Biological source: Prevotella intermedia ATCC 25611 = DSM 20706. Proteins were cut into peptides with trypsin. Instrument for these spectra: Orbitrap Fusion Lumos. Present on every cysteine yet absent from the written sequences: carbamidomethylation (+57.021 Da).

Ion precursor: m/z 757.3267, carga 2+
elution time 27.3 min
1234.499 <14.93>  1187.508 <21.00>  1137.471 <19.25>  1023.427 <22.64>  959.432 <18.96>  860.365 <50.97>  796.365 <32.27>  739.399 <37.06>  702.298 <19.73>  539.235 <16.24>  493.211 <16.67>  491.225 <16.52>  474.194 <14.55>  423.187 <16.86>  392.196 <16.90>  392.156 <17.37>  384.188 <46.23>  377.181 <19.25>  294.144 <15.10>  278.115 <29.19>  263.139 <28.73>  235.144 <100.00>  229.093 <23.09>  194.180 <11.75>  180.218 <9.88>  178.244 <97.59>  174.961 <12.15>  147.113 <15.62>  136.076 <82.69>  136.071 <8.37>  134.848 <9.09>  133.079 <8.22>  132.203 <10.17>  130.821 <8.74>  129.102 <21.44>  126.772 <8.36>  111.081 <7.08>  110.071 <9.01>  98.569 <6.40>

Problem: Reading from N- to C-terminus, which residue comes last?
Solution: K = lysine.

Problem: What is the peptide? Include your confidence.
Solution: VYNNYGTYM[+15.9949]MNK
Confidence: 0.95
Lower-ranked matches: VYNNYGTYMM[+15.9949]NK, probability 0.05

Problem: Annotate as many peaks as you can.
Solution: 129.102 -> y1-H2O; 136.076 -> imm Y; 147.113 -> y1; 229.093 -> int. NN; 235.144 -> a2; 263.139 -> b2; 278.115 -> int. YN; 377.181 -> b3; 392.156 -> int. YNN; 392.196 -> y3; 474.194 -> b4-NH3; 491.225 -> b4; 539.235 -> y4; 702.298 -> y5; 796.365 -> y7-CH4SO; 860.365 -> y7; 959.432 -> y8-CH4SO; 1023.427 -> y8; 1137.471 -> y9; 1187.508 -> y10-CH4SO